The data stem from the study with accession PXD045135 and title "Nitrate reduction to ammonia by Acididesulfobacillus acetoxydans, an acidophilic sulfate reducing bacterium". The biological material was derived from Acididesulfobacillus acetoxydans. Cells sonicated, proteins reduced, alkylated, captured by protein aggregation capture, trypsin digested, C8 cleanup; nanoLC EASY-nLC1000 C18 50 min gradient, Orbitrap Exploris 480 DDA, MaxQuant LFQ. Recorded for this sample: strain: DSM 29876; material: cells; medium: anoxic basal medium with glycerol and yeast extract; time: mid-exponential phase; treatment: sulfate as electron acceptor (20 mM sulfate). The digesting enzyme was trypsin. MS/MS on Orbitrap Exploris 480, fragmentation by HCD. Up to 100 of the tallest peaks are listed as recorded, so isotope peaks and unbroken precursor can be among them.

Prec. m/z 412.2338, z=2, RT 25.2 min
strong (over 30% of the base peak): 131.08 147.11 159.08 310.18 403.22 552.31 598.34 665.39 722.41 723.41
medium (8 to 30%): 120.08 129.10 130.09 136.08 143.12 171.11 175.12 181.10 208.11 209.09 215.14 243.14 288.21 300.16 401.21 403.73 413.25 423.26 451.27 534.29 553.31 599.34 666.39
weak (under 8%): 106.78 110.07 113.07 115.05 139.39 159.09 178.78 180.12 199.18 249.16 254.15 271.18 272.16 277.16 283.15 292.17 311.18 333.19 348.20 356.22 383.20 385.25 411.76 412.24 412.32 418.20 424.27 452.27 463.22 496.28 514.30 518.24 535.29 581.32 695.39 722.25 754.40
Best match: TGLEIYK
Est. probability: 99%
PTMs: none
Molecular formula: C38H62N8O12
Precursor error: +5.2 ppm
Matched intensity: 73%
Bond coverage: 6 of 6
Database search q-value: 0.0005
Organism: Acididesulfobacillus acetoxydans
Measured neutral mass: 822.453 Da
Order not fixed by the main ion series: none
Fragment matches: 722.41 y(6); 403.22 parent-H2O++; 310.18 y(2); 552.31 y(4); 665.39 y(5); 159.08 b(2); 723.41 y(6) 13C; 131.08 a(2); 147.11 y(1); 403.73 parent-H2O++ 13C; 300.16 internal-GLE; 423.26 y(3); 129.10 y(1)-H2O; 136.08 immonium Y; 243.14 internal-LE; 666.39 y(5) 13C; 534.29 y(4)-H2O; 553.31 y(4) 13C; 130.09 y(1)-NH3; 143.12 internal-GL-CO; 171.11 internal-GL; 215.14 internal-LE-CO; 401.21 b(4); 311.18 y(2) 13C; 272.16 b(3); 292.17 y(2)-H2O; 356.22 internal-LEI; 424.27 y(3) 13C; 535.29 y(4)-H2O 13C; 383.20 b(4)-H2O; 249.16 internal-IY-CO; 254.15 b(3)-H2O; 496.28 b(5)-H2O; 277.16 internal-IY; 333.19 y(5)++